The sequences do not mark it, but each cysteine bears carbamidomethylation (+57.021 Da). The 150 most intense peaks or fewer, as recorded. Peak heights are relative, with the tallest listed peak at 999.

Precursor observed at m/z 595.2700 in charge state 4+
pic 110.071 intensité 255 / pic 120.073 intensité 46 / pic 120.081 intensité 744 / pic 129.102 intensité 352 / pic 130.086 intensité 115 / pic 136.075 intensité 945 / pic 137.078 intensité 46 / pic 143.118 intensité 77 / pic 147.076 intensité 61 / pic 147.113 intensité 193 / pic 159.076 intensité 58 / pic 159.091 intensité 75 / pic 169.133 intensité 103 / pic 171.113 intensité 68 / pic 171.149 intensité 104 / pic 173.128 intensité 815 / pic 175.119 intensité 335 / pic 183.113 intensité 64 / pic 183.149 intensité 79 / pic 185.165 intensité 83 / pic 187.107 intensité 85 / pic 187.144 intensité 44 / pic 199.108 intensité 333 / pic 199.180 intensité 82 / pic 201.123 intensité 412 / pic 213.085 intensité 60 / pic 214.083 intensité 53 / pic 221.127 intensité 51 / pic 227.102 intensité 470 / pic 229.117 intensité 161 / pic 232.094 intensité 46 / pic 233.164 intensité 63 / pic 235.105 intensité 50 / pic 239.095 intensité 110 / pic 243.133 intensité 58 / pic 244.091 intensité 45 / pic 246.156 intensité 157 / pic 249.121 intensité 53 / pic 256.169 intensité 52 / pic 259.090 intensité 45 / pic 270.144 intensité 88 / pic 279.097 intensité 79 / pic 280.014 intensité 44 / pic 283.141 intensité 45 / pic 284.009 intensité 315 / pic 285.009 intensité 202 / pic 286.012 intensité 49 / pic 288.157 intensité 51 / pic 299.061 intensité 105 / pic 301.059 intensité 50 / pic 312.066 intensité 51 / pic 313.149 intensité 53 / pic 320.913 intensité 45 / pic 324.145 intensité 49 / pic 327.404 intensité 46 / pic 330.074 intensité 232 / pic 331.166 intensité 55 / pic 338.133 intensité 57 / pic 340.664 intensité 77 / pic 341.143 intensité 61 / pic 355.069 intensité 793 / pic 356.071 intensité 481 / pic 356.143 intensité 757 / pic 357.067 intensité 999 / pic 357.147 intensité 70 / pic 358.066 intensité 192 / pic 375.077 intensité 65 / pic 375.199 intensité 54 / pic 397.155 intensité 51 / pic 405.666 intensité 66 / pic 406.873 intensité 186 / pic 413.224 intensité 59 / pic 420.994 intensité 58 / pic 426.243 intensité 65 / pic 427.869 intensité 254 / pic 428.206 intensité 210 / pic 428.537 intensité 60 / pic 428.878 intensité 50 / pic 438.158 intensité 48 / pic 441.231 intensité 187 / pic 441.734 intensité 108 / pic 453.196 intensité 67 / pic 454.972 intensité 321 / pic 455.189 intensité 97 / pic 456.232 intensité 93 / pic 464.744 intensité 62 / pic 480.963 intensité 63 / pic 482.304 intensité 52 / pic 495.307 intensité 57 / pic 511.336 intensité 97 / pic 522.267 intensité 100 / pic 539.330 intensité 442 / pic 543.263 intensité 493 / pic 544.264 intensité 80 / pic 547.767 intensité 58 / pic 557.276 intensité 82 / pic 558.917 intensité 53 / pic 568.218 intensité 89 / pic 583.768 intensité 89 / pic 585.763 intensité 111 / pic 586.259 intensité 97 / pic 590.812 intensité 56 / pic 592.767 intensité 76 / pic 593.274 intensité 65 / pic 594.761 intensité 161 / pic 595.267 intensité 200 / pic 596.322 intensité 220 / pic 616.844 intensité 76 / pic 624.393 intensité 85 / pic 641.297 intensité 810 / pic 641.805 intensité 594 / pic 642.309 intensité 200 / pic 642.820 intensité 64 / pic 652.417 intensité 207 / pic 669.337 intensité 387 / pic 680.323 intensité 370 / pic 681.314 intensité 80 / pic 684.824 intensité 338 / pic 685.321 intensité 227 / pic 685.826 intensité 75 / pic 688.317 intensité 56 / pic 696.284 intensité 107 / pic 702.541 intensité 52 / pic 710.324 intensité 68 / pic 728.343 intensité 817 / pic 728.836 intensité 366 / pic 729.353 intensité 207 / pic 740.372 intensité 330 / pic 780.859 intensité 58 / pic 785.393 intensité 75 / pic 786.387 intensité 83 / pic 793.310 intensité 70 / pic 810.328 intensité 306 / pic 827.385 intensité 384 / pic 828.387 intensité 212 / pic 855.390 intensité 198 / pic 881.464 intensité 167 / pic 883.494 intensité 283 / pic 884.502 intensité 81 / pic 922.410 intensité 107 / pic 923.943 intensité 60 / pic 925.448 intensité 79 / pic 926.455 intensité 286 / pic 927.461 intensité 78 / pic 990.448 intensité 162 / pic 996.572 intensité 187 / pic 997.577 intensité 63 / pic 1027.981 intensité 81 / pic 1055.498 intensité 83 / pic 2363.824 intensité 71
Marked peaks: 175.119 [y1+], 456.232 [y4+], 543.263 [y5+], 680.323 [y6+], 340.664 [y6++], 827.385 [y7+], 926.455 [y8+], 1055.498 [y9+], 592.767 [y10++], 641.297 [y11++], 427.869 [y11+++], 684.824 [y12++], 728.343 [y13++], 227.102 [b2+], 356.143 [b3+], 453.196 [b4+], 568.218 [b5+], 696.284 [b6+], 810.328 [b7+], 990.448 [b18++], 583.768 [y10-H2O++], 338.133 [b3-H2O+], 793.310 [b7-NH3+], 199.108 [a2+], 595.267 [precursor++++], 270.144 [LSS-H2O internal], 288.157 [LSS internal], 341.143 [PDQ internal], 455.189 [PDQN internal], 110.071 [imm. H], 120.081 [imm. F], 357.147 [b3+ 13C], 428.206 [y11+++ 13C], 428.537 [y11+++ 13C2], 544.264 [y5+ 13C], 641.805 [y11++ 13C], 642.309 [y11++ 13C2], 685.321 [y12++ 13C], 685.826 [y12++ 13C2], 828.387 [y7+ 13C], 927.461 [y8+ 13C]
What it could be:
1) PEEPDQNLSSPEEVFHSGHSR	high
PTMs: none; Molecular formula: C100H148N30O38; Error: -2.6 ppm; Share of listed intensity explained: 40%; Bond coverage: 18 of 20; Protein: Early estrogen-induced gene 1 protein (EEIG1, Q5T9C2); Order not fixed by the main ion series: P1-E2, H19-S20

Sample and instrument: Sampled organism(s): Homo sapiens. Fragmentation was done with HCD.